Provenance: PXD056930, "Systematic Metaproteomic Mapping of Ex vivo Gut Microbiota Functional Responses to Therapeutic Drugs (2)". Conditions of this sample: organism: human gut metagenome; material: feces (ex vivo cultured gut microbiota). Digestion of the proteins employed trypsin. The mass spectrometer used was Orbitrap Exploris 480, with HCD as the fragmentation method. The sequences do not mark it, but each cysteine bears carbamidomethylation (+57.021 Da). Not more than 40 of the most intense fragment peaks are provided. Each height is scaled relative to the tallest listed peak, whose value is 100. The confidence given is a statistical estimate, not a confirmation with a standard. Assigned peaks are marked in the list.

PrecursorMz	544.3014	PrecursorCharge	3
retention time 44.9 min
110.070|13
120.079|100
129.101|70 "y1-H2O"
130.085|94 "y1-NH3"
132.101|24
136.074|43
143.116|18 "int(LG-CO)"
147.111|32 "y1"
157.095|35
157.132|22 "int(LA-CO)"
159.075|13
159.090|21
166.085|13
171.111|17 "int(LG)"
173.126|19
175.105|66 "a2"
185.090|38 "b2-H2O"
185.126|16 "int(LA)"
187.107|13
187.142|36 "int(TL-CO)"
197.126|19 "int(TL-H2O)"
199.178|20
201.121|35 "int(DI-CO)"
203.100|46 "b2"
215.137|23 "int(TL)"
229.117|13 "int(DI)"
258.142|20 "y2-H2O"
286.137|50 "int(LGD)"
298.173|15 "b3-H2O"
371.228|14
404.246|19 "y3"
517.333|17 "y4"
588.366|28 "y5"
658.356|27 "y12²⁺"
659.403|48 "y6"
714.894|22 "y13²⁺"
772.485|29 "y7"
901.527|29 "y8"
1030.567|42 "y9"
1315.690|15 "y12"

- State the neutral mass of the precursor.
  Neutral mass: 1629.882 Da; formula: (m/z − 1.00728) × 3.

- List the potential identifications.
  TTLGDIEELAALKEK, 0.99

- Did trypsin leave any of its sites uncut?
  The sequence shows 1: after K13.

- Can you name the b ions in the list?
  b2.

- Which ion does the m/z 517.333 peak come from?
  The ion y4 accounts for m/z 517.333: the last 4 residues (LKEK), charge 1+.

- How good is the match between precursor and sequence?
  The error is -0.1 ppm relative to the theoretical m/z of 544.3014.